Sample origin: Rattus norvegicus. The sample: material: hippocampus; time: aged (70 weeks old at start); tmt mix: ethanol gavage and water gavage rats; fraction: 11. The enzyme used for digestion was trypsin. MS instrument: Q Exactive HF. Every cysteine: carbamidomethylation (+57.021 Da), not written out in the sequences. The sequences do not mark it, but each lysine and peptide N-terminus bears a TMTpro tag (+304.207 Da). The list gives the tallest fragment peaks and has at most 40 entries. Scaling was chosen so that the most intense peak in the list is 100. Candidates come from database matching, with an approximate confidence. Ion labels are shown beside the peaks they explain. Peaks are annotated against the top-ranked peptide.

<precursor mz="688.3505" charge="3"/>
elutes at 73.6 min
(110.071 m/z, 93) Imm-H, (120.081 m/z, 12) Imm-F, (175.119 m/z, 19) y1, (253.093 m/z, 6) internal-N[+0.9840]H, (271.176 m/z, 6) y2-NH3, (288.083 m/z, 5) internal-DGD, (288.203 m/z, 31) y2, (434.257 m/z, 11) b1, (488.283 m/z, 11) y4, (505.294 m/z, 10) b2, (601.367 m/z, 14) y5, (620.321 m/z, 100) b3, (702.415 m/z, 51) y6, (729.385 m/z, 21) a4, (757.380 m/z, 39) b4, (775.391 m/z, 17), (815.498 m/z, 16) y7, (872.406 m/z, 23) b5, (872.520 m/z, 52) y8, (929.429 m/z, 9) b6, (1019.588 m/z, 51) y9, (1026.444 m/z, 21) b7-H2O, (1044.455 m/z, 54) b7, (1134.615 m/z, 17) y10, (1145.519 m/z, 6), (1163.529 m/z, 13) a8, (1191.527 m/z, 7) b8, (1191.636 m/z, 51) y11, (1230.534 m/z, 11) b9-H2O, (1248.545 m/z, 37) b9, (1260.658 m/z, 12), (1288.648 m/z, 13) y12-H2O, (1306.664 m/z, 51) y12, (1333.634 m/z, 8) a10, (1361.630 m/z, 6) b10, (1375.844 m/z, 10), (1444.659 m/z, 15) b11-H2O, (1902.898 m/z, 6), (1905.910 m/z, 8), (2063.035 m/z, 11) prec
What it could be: {"EAN[+0.9840]HDGDFGITLAELR": "very high, 99%"}
Mods: deamidation on N3 | Precursor mass error: +0.2 ppm | Bonds covered: 14 of 15 | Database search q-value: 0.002